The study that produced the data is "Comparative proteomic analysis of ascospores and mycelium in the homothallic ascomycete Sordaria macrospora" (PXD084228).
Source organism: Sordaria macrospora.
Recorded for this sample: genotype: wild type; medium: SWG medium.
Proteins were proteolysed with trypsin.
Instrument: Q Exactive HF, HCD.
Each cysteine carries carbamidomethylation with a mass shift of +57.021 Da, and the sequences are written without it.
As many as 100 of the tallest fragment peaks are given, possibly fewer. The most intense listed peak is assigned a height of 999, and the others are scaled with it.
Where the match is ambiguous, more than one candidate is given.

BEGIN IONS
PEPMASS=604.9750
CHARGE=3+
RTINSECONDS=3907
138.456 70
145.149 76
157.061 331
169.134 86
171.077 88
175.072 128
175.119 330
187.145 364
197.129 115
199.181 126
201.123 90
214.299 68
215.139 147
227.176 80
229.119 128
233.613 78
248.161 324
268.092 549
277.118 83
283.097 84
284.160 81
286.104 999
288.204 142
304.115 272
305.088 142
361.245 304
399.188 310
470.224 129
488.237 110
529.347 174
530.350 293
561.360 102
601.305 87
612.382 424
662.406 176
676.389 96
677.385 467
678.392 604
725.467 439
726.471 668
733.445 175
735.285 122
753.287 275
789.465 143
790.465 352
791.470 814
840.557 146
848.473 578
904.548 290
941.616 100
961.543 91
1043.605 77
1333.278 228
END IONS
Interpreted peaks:
248.161	y2
361.245	y3
561.360	y5
662.406	y6
733.445	y7
848.473	y8
961.543	y9
753.287	b6
1043.605	y10-NH3
735.285	b6-H2O
Peptide call: NTCTFEVLDATSLITK
Confidence: 99%
PTMs: only the fixed ones
Formula: C78H129N19O28S
Precursor error: +3.1 ppm
Intensity explained: 17%
Source protein: Methyltransferase domain-containing protein (SMACR_01627, A0A8S9A0M5)
Species: Sordaria macrospora
Observed mass: 1811.903 Da
Order taken from the database: N1-E6, S12-L13, T15-K16